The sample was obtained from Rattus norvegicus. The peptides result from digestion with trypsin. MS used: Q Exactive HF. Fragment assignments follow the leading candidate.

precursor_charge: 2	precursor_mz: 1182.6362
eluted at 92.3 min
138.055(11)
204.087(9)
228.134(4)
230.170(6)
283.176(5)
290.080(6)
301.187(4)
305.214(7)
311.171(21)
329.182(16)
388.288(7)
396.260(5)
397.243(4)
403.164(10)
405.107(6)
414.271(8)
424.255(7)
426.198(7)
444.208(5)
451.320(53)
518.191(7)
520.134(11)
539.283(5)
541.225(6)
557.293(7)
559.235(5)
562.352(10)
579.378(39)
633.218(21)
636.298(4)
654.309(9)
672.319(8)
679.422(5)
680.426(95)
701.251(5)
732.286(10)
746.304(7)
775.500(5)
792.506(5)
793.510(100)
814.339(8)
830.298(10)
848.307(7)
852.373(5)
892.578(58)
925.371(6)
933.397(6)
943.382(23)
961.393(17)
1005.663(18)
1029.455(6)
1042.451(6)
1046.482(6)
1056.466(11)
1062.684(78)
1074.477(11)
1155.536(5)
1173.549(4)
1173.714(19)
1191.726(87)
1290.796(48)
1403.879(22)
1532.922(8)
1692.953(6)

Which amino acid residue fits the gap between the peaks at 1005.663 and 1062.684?
The interval measures 57.021 and matches glycine (G), residue mass 57.021.

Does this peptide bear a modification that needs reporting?
Reportable modification: yes; carbamidomethylation on C8 and a TMTpro tag on K19.

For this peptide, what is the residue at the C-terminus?
It is lysine (K).

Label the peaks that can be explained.
451.32 (y1 +K(+304.21)) | 579.38 (y2 +Q) | 680.43 (y3 +T) | 793.51 (y4 +L) | 892.58 (y5 +V) | 1005.66 (y6 +L) | 1062.68 (y7 +G) | 1191.73 (y8 +E) | 1290.80 (y9 +V) | 1403.88 (y10 +L) | 1532.92 (y11 +E) | 1692.95 (y12 +C(+57.02)) | 228.13 (b3 +LGG) | 329.18 (b4 +T) | 557.29 (b6 +ID) | 672.32 (b7 +D) | 961.39 (b9 +C(+57.02)E) | 1074.48 (b10 +L) | 1173.55 (b11 +V) | 562.35 (y2-NH3) | 775.50 (y4-H2O) | 1173.71 (y8-H2O) | 311.17 (b4-H2O) | 424.26 (b5-H2O) | 539.28 (b6-H2O) | 654.31 (b7-H2O) | 814.34 (b8-H2O) | 943.38 (b9-H2O) | 1056.47 (b10-H2O) | 1155.54 (b11-H2O) | 301.19 (a4) | 933.40 (a9) | 1046.48 (a10) | 290.08 (int. C(+57.02)E) | 403.16 (int. C(+57.02)EL) | 405.11 (int. DC(+57.02)E) | 518.19 (int. DC(+57.02)EL) | 520.13 (int. DDC(+57.02)E) | 305.21 (cleaved tag)

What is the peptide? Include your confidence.
LGGTIDDC(+57.02)ELVEGLVLTQK(+304.21)
Chance of being right: 0.99